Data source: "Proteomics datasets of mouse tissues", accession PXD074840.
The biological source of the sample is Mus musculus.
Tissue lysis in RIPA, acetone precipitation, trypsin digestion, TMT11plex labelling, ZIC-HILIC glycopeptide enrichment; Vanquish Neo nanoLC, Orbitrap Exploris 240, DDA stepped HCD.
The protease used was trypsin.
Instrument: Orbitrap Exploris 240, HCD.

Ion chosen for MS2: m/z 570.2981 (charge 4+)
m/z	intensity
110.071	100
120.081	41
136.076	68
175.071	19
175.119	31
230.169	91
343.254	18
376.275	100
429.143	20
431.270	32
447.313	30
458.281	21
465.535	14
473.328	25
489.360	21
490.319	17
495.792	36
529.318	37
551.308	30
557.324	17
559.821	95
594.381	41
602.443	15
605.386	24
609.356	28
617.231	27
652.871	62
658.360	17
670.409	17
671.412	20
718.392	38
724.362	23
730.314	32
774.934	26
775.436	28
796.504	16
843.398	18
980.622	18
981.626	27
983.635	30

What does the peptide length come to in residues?
Length: 17 residues.

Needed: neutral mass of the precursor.
A neutral mass of 2277.163 Da follows from (m/z − 1.00728) × 4.

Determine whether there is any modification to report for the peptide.
Yes, this peptide carries a TMT 6/10/11-plex tag on K17.

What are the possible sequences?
{"DSNYHLLMSVQESLERK[TMT6plex]": "secure, 99%"}

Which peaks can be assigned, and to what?
110.071 = imm. H, 376.275 = y1, 559.821 = y7(2+), 230.169 = whole tag, 136.076 = imm. Y, 652.871 = y9(2+), 718.392 = y10(2+), 495.792 = y6(2+), 730.314 = b6, 431.270 = y5(2+), 551.308 = y7-NH3(2+), 609.356 = y8(2+), 775.436 = y11(2+) iso1, 617.231 = b5, 774.934 = y11(2+), 175.071 = a2, 843.398 = b7

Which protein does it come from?
Glutamate dehydrogenase 1, mitochondrial (Glud1, P26443), residues 461 to 477.

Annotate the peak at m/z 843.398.
Assignment for m/z 843.398: b7, i.e. the first 7 residues (DSNYHLL), charge 1+.